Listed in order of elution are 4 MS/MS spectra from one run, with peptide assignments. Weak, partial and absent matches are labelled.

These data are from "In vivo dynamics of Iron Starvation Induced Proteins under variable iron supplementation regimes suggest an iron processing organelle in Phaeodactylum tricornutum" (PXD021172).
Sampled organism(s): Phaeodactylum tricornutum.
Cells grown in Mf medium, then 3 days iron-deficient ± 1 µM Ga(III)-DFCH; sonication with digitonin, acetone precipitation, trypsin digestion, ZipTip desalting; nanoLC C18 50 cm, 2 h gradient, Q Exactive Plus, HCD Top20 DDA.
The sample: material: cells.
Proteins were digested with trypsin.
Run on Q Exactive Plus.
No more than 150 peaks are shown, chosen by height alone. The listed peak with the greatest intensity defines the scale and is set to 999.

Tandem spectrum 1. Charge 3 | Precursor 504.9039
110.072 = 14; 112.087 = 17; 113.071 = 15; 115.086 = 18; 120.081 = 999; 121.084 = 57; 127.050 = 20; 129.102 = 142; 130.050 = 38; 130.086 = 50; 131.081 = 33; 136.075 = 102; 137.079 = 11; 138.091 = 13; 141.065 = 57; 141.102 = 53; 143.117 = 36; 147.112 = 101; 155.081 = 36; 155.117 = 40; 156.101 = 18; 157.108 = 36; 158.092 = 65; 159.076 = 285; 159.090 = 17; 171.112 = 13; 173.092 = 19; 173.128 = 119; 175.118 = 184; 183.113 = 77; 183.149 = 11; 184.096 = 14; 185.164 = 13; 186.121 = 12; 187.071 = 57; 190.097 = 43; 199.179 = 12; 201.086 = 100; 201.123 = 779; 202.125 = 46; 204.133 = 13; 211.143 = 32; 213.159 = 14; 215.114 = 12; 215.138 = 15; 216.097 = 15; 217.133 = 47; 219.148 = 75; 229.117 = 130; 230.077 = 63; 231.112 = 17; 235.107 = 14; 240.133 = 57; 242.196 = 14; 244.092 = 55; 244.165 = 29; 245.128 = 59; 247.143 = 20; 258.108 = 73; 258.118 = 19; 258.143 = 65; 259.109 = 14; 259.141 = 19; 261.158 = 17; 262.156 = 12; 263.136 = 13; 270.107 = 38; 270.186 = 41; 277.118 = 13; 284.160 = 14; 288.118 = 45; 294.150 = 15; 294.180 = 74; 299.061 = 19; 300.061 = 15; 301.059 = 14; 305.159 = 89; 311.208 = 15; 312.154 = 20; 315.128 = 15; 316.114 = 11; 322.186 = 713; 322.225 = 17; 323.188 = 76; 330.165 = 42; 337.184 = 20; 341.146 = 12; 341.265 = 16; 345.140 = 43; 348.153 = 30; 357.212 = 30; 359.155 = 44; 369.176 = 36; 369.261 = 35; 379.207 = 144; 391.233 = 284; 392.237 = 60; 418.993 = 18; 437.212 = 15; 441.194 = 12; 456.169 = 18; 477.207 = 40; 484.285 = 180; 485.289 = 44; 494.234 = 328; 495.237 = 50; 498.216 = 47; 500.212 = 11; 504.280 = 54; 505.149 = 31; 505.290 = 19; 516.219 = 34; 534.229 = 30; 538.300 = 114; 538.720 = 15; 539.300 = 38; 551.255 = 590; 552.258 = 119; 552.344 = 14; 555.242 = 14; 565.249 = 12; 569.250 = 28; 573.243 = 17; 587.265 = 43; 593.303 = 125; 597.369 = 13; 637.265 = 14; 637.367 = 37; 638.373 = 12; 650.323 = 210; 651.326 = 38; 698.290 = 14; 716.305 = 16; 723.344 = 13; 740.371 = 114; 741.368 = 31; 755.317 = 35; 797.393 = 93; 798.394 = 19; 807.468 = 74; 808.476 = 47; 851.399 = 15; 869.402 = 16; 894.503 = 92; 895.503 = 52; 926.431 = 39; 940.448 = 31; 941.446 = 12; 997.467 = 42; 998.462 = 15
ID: DLTGEAEFVGD(cam)FR, 75%; else none of these, 25%
Labelled peaks: 175.118 -> y1 +R; 322.186 -> y2 +F; 494.234 -> y3 +D(cam); 551.255 -> y4 +G; 650.323 -> y5 +V; 797.393 -> y6 +F; 926.431 -> y7 +E; 997.467 -> y8 +A; 229.117 -> b2 +DL; 330.165 -> b3 +T; 587.265 -> b6 +GEA; 716.305 -> b7 +E; 157.108 -> y1-H2O; 158.092 -> y1-NH3; 305.159 -> y2-NH3; 477.207 -> y3-NH3; 534.229 -> y4-NH3; 555.242 -> y9-NH3++; 312.154 -> b3-H2O; 369.176 -> b4-H2O; 498.216 -> b5-H2O; 569.250 -> b6-H2O; 698.290 -> b7-H2O; 201.123 -> a2; 131.081 -> int TG-CO; 141.065 -> int TG-H2O; 159.076 -> int TG; 173.092 -> int EA-CO; 187.071 -> int GE; 201.086 -> int EA; 215.138 -> int LT; 219.148 -> int FV-CO; 230.077 -> int GD(cam); 247.143 -> int FV; 258.108 -> int GEA; 270.107 -> int TGE-H2O; 277.118 -> int EF; 288.118 -> int TGE; 348.153 -> int AEF; 359.155 -> int TGEA; 112.087 -> R-NH3 immonium; 120.081 -> F immonium; 121.084 -> F immonium M+1; 202.125 -> a2 M+1; 259.109 -> int GEA M+1; 323.188 -> y2 M+1; 495.237 -> y3 M+1; 552.258 -> y4 M+1; 651.326 -> y5 M+1; 798.394 -> y6 M+1; 998.462 -> y8 M+1

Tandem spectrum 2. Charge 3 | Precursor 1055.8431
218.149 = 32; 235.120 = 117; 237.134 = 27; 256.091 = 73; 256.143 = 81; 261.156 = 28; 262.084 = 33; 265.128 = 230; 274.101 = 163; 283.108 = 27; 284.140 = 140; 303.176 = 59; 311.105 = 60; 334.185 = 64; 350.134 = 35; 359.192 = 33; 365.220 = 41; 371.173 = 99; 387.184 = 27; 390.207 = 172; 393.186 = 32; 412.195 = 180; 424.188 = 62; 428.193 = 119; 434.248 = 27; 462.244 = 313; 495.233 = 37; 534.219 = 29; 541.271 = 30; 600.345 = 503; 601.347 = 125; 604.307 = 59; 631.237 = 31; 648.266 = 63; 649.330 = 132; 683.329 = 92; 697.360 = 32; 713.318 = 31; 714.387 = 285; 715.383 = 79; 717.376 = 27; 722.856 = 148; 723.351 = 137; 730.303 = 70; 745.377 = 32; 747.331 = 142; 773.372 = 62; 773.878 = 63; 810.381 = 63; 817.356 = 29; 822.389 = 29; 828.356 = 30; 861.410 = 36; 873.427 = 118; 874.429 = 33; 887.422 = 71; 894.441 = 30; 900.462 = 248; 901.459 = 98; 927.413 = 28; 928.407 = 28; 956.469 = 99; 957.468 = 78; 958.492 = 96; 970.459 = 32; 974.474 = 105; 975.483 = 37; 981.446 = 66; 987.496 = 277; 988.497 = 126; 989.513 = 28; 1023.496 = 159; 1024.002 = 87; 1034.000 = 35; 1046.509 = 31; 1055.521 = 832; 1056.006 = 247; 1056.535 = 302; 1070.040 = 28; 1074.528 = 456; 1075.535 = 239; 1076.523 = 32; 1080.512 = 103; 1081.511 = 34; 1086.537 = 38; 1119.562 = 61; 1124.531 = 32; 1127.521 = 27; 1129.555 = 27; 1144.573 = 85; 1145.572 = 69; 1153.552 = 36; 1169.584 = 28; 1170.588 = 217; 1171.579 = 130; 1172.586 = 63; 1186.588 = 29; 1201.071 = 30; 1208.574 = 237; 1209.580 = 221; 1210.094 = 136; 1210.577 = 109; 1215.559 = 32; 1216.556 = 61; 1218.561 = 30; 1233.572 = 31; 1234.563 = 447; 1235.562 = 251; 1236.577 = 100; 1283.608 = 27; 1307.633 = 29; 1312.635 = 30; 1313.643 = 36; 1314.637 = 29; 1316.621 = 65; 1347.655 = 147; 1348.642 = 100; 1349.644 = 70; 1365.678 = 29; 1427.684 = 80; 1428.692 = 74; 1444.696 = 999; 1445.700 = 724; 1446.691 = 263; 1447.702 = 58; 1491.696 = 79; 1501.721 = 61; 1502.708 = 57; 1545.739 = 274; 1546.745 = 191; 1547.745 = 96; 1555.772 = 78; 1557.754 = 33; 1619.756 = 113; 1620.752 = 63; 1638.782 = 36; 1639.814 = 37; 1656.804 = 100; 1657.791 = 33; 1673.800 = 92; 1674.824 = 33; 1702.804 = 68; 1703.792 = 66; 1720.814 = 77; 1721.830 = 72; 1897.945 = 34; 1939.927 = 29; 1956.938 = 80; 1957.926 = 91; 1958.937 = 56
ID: ASDLM(ox)NVPHVQPWQTPLC(cam)SSWNPLSQR via the M+1 peak, 99%
Formula: C138H210N40O42S2 | Monoisotopic mass: 3163.4968 Da | Share of listed intensity explained: 65% | Protein: Methyltransferase (PTTT1_LOCUS47753, A0A8J9X895) | Protein positions: 214-240 | Order not shown by the fragments: A1-D3, P8-H9, P12-W13, P23-L24, Q26-R27
Labelled peaks: 303.176 -> y2 +QR; 390.207 -> y3 +S; 600.345 -> y5 +PL; 714.387 -> y6 +N; 900.462 -> y7 +W; 987.496 -> y8 +S; 1074.528 -> y9 +S; 1234.563 -> y10 +C(cam); 1347.655 -> y11 +L; 1444.696 -> y12 +P; 722.856 -> y12++; 1545.739 -> y13 +T; 773.372 -> y13++; 1673.800 -> y14 +Q; 1956.938 -> y16 +PW; 274.101 -> b3 +ASD; 387.184 -> b4 +L; 534.219 -> b5 +M(ox); 648.266 -> b6 +N; 747.331 -> b7 +V; 981.446 -> b9 +PH; 1080.512 -> b10 +V; 1208.574 -> b11 +Q; 1491.696 -> b13 +PW; 1619.756 -> b14 +Q; 810.381 -> b14++; 1720.814 -> b15 +T; 697.360 -> y6-NH3; 970.459 -> y8-NH3; 1216.556 -> y10-H2O; 1427.684 -> y12-NH3; 1939.927 -> y16-NH3; 1034.000 -> y17-H2O++; 1201.071 -> y20-NH3++; 1307.633 -> y22-NH3++; 256.091 -> b3-H2O; 631.237 -> b6-NH3; 683.329 -> b7-CH4SO; 730.303 -> b7-NH3; 1144.573 -> b11-CH4SO; 1656.804 -> b15-CH4SO; 1702.804 -> b15-H2O; 359.192 -> a4; 235.120 -> int PH; 237.134 -> int HV; 256.143 -> int PW-CO; 262.084 -> int M(ox)N; 284.140 -> int PW; 334.185 -> int VPH; 371.173 -> int PLC(cam); 412.195 -> int QPW; 462.244 -> int PHVQ; 745.377 -> int PHVQPW; 601.347 -> y5 M+1; 715.383 -> y6 M+1; 773.878 -> y13++ M+1; 901.459 -> y7 M+1; 988.497 -> y8 M+1; 1075.535 -> y9 M+1; 1081.511 -> b10 M+1; 1145.572 -> b11-CH4SO M+1; 1209.580 -> b11 M+1; 1210.577 -> b11 M+2; 1235.562 -> y10 M+1; 1428.692 -> y12-NH3 M+1; 1445.700 -> y12 M+1; 1446.691 -> y12 M+2; 1447.702 -> y12 M+3; 1546.745 -> y13 M+1; 1547.745 -> y13 M+2; 1620.752 -> b14 M+1; 1721.830 -> b15 M+1; 1957.926 -> y16 M+1; 1958.937 -> y16 M+2

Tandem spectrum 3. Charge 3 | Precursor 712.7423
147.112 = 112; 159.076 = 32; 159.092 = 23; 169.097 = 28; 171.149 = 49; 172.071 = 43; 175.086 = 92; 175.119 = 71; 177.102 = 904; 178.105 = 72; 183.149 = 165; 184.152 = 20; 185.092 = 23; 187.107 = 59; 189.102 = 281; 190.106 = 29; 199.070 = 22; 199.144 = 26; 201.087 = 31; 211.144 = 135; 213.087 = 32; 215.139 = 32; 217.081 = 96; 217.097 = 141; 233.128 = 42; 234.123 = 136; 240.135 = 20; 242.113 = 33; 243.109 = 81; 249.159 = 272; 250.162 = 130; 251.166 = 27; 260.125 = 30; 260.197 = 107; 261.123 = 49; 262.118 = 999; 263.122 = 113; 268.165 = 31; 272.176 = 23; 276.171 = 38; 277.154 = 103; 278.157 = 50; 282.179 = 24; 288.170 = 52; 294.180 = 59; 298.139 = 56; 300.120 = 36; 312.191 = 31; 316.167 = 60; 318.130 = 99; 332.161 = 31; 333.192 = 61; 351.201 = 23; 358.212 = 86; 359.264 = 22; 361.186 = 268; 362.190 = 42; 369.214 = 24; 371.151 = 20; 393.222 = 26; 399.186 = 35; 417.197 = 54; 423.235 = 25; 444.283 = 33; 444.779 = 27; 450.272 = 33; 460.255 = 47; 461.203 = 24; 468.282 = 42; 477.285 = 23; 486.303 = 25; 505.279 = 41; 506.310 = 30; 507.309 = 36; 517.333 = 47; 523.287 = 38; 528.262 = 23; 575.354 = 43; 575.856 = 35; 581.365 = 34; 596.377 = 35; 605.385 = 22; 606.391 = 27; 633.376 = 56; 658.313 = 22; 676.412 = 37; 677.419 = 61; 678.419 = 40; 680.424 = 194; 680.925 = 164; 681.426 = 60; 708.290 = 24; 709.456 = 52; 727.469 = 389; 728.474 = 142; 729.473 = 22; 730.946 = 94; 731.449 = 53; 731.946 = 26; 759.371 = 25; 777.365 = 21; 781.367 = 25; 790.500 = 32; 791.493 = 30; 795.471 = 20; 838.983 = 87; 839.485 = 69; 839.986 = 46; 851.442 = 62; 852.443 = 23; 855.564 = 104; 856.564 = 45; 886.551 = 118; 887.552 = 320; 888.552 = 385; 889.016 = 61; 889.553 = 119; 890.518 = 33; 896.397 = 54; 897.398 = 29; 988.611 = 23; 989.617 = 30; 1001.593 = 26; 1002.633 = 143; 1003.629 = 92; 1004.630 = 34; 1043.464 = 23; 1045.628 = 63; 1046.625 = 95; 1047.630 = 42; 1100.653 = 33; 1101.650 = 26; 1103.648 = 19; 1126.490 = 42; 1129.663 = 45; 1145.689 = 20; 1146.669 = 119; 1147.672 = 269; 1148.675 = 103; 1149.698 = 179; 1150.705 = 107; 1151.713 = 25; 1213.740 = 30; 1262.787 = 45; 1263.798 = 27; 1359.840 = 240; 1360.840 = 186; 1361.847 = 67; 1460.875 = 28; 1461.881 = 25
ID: (cam)-FGVVSETPIFFKPIGTVIK, 70%; else none of these, 30%
Labelled peaks: 147.112 -> y1 +K; 260.197 -> y2 +I; 359.264 -> y3 +V; 517.333 -> y5 +GT; 727.469 -> y7 +PI; 855.564 -> y8 +K; 1002.633 -> y9 +F; 1149.698 -> y10 +F; 575.354 -> y10++; 1262.787 -> y11 +I; 1359.840 -> y12 +P; 680.424 -> y12++; 1460.875 -> y13 +T; 730.946 -> y13++; 795.471 -> y14++ +E; 838.983 -> y15++ +S; 262.118 -> b2 +(cam)-FG; 361.186 -> b3 +V; 460.255 -> b4 +V; 709.456 -> y7-H2O; 658.313 -> b6-H2O; 759.371 -> b7-H2O; 177.102 -> a1; 234.123 -> a2; 333.192 -> a3; 159.076 -> int GT; 169.097 -> int VS-H2O; 171.149 -> int VV-CO; 183.149 -> int PI-CO; 187.107 -> int VS; 199.070 -> int SE-H2O; 199.144 -> int VV; 211.144 -> int PI; 217.081 -> int SE; 268.165 -> int PIG; 276.171 -> int FK; 294.180 -> int TPI-H2O; 300.120 -> int SET-H2O; 312.191 -> int TPI; 318.130 -> int SET; 358.212 -> int PIF; 369.214 -> int PIGT; 417.197 -> int VSET; 423.235 -> int FFK; 468.282 -> int PIGTV; 486.303 -> int FKPI; 505.279 -> int PIFF; 581.365 -> int PIGTVI; 633.376 -> int PIFFK; 178.105 -> a1 M+1; 184.152 -> int PI-CO M+1; 263.122 -> b2 M+1; 362.190 -> b3 M+1; 575.856 -> y10++ M+1; 680.925 -> y12++ M+1; 681.426 -> y12++ M+2; 728.474 -> y7 M+1; 729.473 -> y7 M+2; 731.449 -> y13++ M+1; 731.946 -> y13++ M+2; 839.485 -> y15++ M+1; 839.986 -> y15++ M+2; 856.564 -> y8 M+1; 1003.629 -> y9 M+1; 1004.630 -> y9 M+2; 1150.705 -> y10 M+1; 1151.713 -> y10 M+2; 1263.798 -> y11 M+1; 1360.840 -> y12 M+1; 1361.847 -> y12 M+2; 1461.881 -> y13 M+1

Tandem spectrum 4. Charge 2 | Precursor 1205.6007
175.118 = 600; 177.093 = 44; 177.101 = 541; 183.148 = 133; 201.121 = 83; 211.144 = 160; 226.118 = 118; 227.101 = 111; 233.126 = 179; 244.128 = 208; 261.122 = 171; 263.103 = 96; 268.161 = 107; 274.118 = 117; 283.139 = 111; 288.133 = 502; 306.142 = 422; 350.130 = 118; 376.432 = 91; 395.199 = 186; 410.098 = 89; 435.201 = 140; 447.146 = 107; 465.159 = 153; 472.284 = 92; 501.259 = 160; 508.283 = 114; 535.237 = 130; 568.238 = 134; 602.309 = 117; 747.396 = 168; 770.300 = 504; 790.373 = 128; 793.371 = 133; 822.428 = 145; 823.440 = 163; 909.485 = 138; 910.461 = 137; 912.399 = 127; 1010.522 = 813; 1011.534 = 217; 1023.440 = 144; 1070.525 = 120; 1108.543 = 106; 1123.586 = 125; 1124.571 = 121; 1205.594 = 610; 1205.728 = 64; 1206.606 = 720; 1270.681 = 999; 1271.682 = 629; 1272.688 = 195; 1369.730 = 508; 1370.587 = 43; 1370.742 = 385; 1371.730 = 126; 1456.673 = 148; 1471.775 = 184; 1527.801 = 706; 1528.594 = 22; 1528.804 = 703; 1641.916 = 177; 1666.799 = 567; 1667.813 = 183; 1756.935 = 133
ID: (cam)-FTFDSDLGTVFITSGTGVIGYR, 75%; else none of these, 25%
Labelled peaks: 175.118 -> y1 +R; 395.199 -> y3 +GY; 508.283 -> y4 +I; 822.428 -> y8; 909.485 -> y9 +S; 1010.522 -> y10 +T; 1123.586 -> y11 +I; 1270.681 -> y12 +F; 1369.730 -> y13 +V; 1527.801 -> y15 +GT; 306.142 -> b2 +(cam)-FT; 568.238 -> b4 +FD; 770.300 -> b6 +SD; 747.396 -> y7-H2O; 288.133 -> b2-H2O; 435.201 -> b3-H2O; 1023.440 -> b9-H2O; 177.101 -> a1; 1205.594 -> parent++; 201.121 -> int TV; 263.103 -> int FD; 350.130 -> int FDS; 465.159 -> int FDSD; 1011.534 -> y10 M+1; 1271.682 -> y12 M+1; 1272.688 -> y12 M+2; 1370.742 -> y13 M+1; 1528.804 -> y15 M+1